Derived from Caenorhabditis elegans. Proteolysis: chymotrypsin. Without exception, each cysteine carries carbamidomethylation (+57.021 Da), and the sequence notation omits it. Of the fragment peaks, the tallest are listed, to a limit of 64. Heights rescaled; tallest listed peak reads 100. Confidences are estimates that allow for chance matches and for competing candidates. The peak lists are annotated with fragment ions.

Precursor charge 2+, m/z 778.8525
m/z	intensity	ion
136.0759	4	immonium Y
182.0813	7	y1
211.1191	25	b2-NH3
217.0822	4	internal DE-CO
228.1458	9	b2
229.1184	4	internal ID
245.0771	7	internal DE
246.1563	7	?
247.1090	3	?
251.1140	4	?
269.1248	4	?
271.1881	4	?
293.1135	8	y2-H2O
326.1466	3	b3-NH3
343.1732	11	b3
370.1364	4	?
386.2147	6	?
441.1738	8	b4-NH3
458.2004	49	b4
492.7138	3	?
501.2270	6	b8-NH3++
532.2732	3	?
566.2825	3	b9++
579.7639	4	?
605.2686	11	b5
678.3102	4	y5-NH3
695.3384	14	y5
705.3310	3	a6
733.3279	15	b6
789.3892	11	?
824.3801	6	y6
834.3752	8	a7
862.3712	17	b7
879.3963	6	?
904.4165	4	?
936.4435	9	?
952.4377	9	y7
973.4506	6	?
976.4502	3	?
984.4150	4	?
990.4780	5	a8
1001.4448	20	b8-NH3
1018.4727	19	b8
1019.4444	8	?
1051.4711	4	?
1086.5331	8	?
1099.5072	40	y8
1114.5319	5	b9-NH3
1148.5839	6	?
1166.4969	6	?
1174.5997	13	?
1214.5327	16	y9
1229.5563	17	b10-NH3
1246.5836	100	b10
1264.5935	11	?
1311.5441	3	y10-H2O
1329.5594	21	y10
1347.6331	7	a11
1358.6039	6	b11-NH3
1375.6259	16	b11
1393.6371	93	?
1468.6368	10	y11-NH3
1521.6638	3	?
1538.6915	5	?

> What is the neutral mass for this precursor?
1555.690 Da, calculated as (m/z − 1.00728) × 2.

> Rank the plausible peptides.
1) ARDDFQERIDEY (confidence 99%)

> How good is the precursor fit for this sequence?
A theoretical m/z of 778.8524 puts the error at +0.1 ppm.

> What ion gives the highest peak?
m/z 1246.5836 is due to b10, that is, the first 10 residues (ARDDFQERID), charge 1+.

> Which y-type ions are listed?
y1, y5, y6, y7, y8, y9 and y10.

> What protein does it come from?
Succinate dehydrogenase [ubiquinone] flavoprotein subunit, mitochondrial (sdha-2, O44954), residues 569 to 580.